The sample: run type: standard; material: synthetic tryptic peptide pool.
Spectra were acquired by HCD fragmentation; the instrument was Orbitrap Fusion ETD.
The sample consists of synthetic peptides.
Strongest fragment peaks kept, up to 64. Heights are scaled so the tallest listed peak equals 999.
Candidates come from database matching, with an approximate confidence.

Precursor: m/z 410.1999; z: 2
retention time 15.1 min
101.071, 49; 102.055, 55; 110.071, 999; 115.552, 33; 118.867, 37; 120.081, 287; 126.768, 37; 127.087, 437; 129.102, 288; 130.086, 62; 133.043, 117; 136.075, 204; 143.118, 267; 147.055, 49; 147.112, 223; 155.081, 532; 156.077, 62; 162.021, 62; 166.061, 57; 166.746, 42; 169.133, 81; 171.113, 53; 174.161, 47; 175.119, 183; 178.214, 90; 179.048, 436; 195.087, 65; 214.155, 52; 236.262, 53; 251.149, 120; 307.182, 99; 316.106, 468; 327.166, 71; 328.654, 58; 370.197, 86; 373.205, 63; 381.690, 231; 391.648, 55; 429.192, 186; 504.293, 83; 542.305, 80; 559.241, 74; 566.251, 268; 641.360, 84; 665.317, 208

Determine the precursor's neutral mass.
Using (m/z − 1.00728) × 2, the mass is 818.385 Da.

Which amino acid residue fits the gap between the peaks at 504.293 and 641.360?
Gap: 137.067 | Match: histidine (H) | Residue mass: 137.059

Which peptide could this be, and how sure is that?
GPVHLHC(+57.02)
Confidence in the match: 99%

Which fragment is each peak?
179.048: y1, 316.106: y2, 429.192: y3, 566.251: y4, 665.317: y5, 381.690: y6++, 155.081: b2, 504.293: b5, 641.360: b6, 373.205: b4-H2O, 127.087: a2, 251.149: HL internal, 110.071: H immonium, 133.043: C(cam) immonium